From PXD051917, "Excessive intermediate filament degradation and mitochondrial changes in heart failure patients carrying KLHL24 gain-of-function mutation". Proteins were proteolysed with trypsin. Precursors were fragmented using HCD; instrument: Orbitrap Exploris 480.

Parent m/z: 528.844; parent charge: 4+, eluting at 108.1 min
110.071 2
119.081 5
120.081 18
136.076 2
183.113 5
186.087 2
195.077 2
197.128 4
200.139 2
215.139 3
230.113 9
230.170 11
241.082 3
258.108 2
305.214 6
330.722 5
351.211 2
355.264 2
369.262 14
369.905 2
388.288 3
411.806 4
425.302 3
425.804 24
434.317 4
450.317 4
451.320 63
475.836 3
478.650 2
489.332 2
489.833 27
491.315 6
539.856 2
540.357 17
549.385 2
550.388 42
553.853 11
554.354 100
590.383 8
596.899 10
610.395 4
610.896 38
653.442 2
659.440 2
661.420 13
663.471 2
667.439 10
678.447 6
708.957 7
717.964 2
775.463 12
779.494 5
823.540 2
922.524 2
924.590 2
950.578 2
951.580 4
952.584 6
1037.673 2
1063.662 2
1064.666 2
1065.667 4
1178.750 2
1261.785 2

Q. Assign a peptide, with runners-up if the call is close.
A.
1. [TMTpro]-K[TMTpro]IQEILTQVK[TMTpro] 99%

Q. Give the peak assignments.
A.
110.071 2 n/a
119.081 5 n/a
120.081 18 n/a
136.076 2 n/a
183.113 5 n/a
186.087 2 n/a
195.077 2 n/a
197.128 4 LT-H2O internal
200.139 2 n/a
215.139 3 LT internal
230.113 9 TQ internal
230.170 11 n/a
241.082 3 n/a
258.108 2 QE internal
305.214 6 cleaved tag
330.722 5 n/a
351.211 2 n/a
355.264 2 n/a
369.262 14 b1^2+
369.905 2 n/a
388.288 3 n/a
411.806 4 n/a
425.302 3 n/a
425.804 24 b2^2+
434.317 4 n/a
450.317 4 n/a
451.320 63 y1
475.836 3 n/a
478.650 2 n/a
489.332 2 n/a
489.833 27 b3^2+
491.315 6 n/a
539.856 2 n/a
540.357 17 n/a
549.385 2 n/a
550.388 42 y2
553.853 11 n/a
554.354 100 b4^2+
590.383 8 n/a
596.899 10 n/a
610.395 4 n/a
610.896 38 b5^2+
653.442 2 n/a
659.440 2 n/a
661.420 13 y3-NH3
663.471 2 n/a
667.439 10 b6^2+
678.447 6 y3
708.957 7 b7-H2O^2+
717.964 2 b7^2+
775.463 12 n/a
779.494 5 y4
823.540 2 n/a
922.524 2 n/a
924.590 2 n/a
950.578 2 n/a
951.580 4 n/a
952.584 6 n/a
1037.673 2 n/a
1063.662 2 n/a
1064.666 2 n/a
1065.667 4 n/a
1178.750 2 n/a
1261.785 2 n/a

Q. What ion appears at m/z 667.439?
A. The signal at m/z 667.439 corresponds to b6^2+, namely the first 6 residues (KIQEIL), charge 2+.

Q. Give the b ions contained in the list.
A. b1, b2, b3, b4, b5, b6 and b7.

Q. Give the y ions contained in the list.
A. y1, y2, y3 and y4.

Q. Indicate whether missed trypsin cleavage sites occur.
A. It contains 1, located after K1.